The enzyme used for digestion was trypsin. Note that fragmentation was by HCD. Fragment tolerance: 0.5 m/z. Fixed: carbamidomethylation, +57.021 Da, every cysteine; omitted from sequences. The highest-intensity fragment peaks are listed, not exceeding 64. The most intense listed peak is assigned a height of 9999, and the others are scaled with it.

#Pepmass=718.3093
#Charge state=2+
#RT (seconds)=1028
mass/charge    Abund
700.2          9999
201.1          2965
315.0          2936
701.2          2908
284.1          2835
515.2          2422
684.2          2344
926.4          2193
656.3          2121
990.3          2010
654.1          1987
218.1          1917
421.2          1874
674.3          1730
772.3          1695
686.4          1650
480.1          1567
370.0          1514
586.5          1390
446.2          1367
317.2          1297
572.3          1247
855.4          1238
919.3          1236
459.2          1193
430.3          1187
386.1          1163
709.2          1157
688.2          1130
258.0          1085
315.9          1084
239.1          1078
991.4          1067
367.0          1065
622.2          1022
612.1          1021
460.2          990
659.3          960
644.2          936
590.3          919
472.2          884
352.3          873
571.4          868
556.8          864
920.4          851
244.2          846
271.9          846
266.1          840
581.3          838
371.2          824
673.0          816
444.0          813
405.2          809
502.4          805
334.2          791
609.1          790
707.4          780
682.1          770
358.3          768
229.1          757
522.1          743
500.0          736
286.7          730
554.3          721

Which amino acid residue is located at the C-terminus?
K (lysine).

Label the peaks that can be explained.
284.1 y2 +HK | 421.2 y3 +H | 522.1 y4 +T | 772.3 y6 +YS | 919.3 y7 +M(ox) | 990.3 y8 +A | 201.1 b2 +AE | 315.0 b3 +N | 446.2 b4 +M | 266.1 y2-H2O | 500.0 b5-NH3 | 709.2 precursor-H2O++ | 920.4 y7 M+1 | 991.4 y8 M+1

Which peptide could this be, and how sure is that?
AENMAM(ox)YSTHHK
Chance of being right: 0.99